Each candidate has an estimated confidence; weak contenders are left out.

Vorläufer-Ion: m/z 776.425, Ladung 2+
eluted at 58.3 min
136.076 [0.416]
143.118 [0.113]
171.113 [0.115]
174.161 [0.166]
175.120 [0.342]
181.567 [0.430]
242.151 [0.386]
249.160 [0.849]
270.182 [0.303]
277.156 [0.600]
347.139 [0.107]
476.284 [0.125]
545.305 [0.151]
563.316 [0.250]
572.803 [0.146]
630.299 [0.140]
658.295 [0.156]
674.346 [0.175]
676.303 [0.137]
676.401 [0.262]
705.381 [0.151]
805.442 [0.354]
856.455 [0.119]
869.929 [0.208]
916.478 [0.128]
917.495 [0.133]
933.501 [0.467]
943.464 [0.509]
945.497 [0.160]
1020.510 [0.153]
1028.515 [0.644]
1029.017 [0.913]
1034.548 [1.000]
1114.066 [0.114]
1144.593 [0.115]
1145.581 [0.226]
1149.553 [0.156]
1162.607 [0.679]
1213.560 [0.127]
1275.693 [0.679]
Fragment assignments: 1034.548 -> y9, 249.160 -> a2, 1162.607 -> y10, 1275.693 -> y11, 277.156 -> b2, 933.501 -> y8, 136.076 -> immonium Y, 242.151 -> internal LQ, 805.442 -> y7, 175.120 -> y1, 676.401 -> y6, 563.316 -> y5, 1145.581 -> b10-H2O, 545.305 -> y5-H2O, 572.803 -> y10-H2O(2+), 916.478 -> y8-NH3, 476.284 -> y4, 1144.593 -> y10-H2O
Match: YILQTQELSSTLR
Match probability: 0.98
Elemental formula: C68H114N18O23; Bonds covered: 9 of 12; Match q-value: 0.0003; Protein: Pre-mRNA-splicing factor CWC22 (CWC22, P53333); Neutral mass: 1550.835 Da

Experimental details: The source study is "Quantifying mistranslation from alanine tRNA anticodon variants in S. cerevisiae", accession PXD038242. organism=Saccharomyces cerevisiae. Proteolysis was carried out with trypsin. Spectra were acquired by HCD fragmentation; the instrument was Orbitrap Eclipse.